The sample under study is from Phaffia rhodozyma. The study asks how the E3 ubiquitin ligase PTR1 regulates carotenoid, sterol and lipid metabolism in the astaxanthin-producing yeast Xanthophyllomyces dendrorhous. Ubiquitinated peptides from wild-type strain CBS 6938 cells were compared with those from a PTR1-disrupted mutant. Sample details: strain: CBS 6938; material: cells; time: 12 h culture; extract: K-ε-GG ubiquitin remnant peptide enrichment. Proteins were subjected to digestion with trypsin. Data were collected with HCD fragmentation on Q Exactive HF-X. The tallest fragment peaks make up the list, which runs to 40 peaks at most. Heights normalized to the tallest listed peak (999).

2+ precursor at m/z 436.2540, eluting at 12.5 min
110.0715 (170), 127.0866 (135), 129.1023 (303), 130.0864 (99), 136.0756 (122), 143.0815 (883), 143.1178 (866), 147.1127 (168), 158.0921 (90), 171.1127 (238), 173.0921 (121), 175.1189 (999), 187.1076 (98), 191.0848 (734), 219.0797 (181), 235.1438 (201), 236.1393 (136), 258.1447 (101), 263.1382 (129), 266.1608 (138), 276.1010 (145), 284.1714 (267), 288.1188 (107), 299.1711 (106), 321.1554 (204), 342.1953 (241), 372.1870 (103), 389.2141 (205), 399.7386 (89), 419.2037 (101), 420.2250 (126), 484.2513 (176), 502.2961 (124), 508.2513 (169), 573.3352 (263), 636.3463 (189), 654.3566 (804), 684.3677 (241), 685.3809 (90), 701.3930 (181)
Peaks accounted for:
y1-H2O	129.1023
y1-NH3	130.0864
a2	143.1178
y1	147.1127
b2	171.1127
y2-NH3	258.1447
b3	299.1711
y3-NH3	372.1870
y3	389.2141
y4	502.2961
y5	573.3352
y6-NH3	684.3677
y6	701.3930
Interpretation: AVQALNQK - 99%
Modifications: none | Error: +1.3 ppm | Share of listed intensity explained: 30% | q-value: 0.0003 | Protein match: FOG: RRM domain (A0A0F7SM49) | Position in protein: 91-98 | Measured neutral mass: 870.493 Da